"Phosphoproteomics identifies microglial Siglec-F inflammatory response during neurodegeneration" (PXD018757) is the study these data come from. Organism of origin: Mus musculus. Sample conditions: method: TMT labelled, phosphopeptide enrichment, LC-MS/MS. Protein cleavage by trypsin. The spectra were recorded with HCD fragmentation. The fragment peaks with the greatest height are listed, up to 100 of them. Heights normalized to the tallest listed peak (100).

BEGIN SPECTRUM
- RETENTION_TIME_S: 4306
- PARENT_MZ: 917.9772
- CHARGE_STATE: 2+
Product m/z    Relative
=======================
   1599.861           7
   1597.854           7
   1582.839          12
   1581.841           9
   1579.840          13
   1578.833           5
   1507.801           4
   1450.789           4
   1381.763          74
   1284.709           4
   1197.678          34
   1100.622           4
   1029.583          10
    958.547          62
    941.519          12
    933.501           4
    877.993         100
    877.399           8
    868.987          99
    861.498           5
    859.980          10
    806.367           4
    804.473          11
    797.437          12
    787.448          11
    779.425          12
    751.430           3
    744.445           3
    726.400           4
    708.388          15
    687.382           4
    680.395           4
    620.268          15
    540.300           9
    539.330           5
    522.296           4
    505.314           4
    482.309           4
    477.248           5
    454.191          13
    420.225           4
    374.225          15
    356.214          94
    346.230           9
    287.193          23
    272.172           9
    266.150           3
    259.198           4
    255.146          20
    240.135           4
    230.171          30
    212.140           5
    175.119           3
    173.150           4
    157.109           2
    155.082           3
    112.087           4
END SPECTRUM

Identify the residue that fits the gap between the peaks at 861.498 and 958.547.
Gap of 97.049 observed, consistent with residue mass 97.053 for proline (P).

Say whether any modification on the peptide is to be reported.
Yes, this peptide has a TMT 6/10/11-plex tag on the N-terminus and phosphorylation on S2.

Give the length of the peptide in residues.
The peptide is 17 residues long.

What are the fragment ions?
175.12 = y1 +R, 272.17 = y2 +P, 482.31 = y4 +PL, 539.33 = y5 +G, 804.47 = y8 +PPA, 861.50 = y9 +G, 958.55 = y10 +P, 1029.58 = y11 +A, 1100.62 = y12 +A, 1197.68 = y13 +P, 1284.71 = y14 +S, 1381.76 = y15 +P, 287.19 = b1 +[TMT6plex]-G, 454.19 = b2 +S[Phospho], 806.37 = b6, 877.40 = b7 +A, 157.11 = y1-H2O, 255.15 = y2-NH3, 787.45 = y8-NH3, 941.52 = y10-NH3, 1450.79 = y16-H3PO4, 356.21 = b2-H3PO4, 540.30 = b4-H3PO4, 620.27 = b4-H2O, 708.39 = b6-H3PO4, 779.43 = b7-H3PO4, 933.50 = b9-H3PO4, 259.20 = a1, 868.99 = parent-H3PO4 2+, 155.08 = internal-PG, 240.14 = internal-PAA, 266.15 = internal-PPA, 420.23 = internal-PGPPA, 477.25 = internal-PGPPAG, 112.09 = imm(R-NH3), 230.17 = cleaved tag

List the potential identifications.
[TMT6plex]-GS[Phospho]PSPAAPGPPAGPLPR (0.99)

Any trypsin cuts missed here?
Count: 0.

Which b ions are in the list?
b1, b2, b6 and b7.

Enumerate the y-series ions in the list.
y1, y2, y4, y5, y8, y9, y10, y11, y12, y13, y14 and y15.